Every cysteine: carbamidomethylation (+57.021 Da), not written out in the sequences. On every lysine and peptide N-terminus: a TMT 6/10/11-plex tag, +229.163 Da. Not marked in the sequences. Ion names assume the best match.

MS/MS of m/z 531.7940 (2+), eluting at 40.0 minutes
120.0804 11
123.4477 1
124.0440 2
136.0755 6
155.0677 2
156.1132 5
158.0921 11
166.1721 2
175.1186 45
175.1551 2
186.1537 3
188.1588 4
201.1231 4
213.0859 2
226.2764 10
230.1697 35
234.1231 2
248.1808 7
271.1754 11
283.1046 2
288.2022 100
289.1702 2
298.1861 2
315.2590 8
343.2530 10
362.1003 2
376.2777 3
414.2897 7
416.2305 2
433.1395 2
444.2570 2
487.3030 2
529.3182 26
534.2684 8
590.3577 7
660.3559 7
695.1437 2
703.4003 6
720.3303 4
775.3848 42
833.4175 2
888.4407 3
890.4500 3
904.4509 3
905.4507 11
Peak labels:
  175.1186 y1 +R
  288.2022 y2 +L
  534.2684 y4 +MD
  720.3303 y6 +AD
  343.2530 b1 +L
  414.2897 b2 +A
  529.3182 b3 +D
  660.3559 b4 +M
  775.3848 b5 +D
  158.0921 y1-NH3
  271.1754 y2-NH3
  315.2590 a1
  362.1003 internal-DMD
  433.1395 internal-ADMD
  230.1697 whole tag
Candidate: LADMDLR
How sure: very high, 98%
Calculated mass: 1061.5742 Da | Share of listed intensity explained: 73% | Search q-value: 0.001 | Neutral mass: 1061.573 Da

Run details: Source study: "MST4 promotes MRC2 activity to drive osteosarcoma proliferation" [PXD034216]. The sample was obtained from Homo sapiens. The sample: strain: SaOS-2; material: osteosarcoma cells; tmt mix: MST4 overexpression and empty vector control, three replicates each. Digestion was done with trypsin. Tandem mass spectra were obtained on Orbitrap Fusion by means of HCD fragmentation.